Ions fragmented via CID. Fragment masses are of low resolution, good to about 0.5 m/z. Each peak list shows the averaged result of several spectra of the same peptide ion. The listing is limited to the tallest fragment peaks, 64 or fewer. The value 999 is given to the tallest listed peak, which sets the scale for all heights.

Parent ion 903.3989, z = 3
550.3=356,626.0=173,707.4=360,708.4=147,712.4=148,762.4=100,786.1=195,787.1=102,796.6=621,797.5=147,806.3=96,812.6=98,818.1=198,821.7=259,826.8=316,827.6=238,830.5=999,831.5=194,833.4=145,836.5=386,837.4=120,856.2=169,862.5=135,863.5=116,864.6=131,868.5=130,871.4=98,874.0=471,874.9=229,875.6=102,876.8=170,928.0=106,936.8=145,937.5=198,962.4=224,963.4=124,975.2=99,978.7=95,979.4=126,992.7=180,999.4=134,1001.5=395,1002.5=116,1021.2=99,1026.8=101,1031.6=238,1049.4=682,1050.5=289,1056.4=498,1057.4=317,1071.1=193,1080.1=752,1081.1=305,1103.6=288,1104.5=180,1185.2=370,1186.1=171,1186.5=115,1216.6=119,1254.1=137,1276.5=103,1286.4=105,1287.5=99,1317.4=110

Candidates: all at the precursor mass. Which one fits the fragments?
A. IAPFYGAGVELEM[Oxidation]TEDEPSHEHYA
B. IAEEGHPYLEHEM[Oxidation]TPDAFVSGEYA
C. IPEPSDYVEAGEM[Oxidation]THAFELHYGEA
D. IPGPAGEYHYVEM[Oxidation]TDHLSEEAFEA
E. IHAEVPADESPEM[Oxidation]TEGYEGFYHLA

IHAEVPADESPEM[Oxidation]TEGYEGFYHLA, candidate E. Totals of matched b and y ions: 1 for A, 4 for B, 5 for C, 3 for D and 19 for E.

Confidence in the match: 0.99
Peaks accounted for: 707.4 is y6, 836.5 is y7, 999.4 is y8, 1056.4 is y9, 1286.4 is y11, 830.5 is y14(2+), 874.0 is y15(2+), 1031.6 is y18(2+), 1080.1 is y19(2+), 550.3 is b5, 833.4 is b8, 962.4 is b9, 1049.4 is b10, 762.4 is b14(2+), 826.8 is b15(2+), 936.8 is b17(2+), 1001.5 is b18(2+), 1103.6 is b20(2+), 928.0 is b17-H2O(2+), 708.4 is y6+i, 837.4 is y7+i, 963.4 is b9+i, 1050.5 is b10+i, 1057.4 is y9+i, 1287.5 is y11+i